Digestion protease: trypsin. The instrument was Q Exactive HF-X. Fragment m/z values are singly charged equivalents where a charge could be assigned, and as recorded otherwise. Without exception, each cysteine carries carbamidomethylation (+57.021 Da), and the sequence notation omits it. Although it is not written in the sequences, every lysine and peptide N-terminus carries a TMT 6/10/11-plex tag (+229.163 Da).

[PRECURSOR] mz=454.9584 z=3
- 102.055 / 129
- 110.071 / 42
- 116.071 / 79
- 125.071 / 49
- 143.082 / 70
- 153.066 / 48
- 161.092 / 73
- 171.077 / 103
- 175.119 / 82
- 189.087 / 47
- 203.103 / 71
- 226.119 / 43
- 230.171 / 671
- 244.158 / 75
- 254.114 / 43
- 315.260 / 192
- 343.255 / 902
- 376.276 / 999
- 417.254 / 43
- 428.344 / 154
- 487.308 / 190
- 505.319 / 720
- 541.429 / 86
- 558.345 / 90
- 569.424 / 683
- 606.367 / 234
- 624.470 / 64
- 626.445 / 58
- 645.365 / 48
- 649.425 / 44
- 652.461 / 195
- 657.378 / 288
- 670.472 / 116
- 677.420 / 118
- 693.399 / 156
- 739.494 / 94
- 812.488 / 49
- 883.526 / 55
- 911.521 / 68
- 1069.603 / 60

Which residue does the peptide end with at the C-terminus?
Lysine, i.e. K.

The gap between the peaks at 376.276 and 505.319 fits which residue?
The gap comes to 129.043. The residue that fits is glutamate (E), residue mass 129.043.

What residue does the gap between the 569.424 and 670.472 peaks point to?
Here the gap is 101.048, a match for threonine (T) with its residue mass of 101.048.

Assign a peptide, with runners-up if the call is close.
LLLTSTEK
Conf.: very strong

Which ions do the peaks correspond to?
102.06  immonium E
161.09  internal TS-CO
171.08  internal TS-H2O
189.09  internal TS
230.17  cleaved tag
244.16  y2-H2O++
315.26  a1
343.26  b1
376.28  y1
428.34  a2
487.31  y2-H2O
505.32  y2
541.43  a3
569.42  b3
606.37  y3
652.46  b4-H2O
670.47  b4
693.40  y4
739.49  b5-H2O

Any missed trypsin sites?
No missed cleavages.

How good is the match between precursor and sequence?
The theoretical value, m/z 454.9585, yields a relative error of -0.1 ppm.